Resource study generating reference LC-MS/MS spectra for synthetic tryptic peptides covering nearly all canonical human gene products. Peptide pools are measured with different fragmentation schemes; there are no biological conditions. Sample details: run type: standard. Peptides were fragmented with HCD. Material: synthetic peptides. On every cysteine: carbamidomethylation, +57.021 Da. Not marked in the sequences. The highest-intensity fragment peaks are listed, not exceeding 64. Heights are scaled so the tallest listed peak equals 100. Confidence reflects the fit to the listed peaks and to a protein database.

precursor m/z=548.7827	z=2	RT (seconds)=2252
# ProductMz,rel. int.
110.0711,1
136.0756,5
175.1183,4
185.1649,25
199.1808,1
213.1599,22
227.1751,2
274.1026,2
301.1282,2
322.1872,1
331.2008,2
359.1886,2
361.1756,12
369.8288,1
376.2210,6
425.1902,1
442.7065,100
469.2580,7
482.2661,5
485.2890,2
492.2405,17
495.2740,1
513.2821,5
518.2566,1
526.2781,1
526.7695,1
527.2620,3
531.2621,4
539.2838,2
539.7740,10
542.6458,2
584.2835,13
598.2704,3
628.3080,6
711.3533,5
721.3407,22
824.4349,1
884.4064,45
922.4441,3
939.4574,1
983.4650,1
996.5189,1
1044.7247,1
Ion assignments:
- y1 +R, 175.1183
- y2 +F, 322.1872
- y3 +F, 469.2580
- y4 +D, 584.2835
- y5 +H, 721.3407
- y5^2, 361.1756
- y6 +Y, 884.4064
- y6^2, 442.7065
- y7 +V, 983.4650
- y7^2, 492.2405
- b2 +LV, 213.1599
- b3 +Y, 376.2210
- b4 +H, 513.2821
- b5 +D, 628.3080
- b7 +FF, 922.4441
- b4-H2O, 495.2740
- a2, 185.1649
- a4, 485.2890
- precursor-H2O^2, 539.7740
- int. YH, 301.1282
- H immonium, 110.0711
- Y immonium, 136.0756
ID: LVYHDFFR, 0.99
Modified residues: none; Monoisotopic mass: 1095.5502 Da; Matched intensity: 88%; Cleavages seen: 7 of 7; Stretches of unproven order: none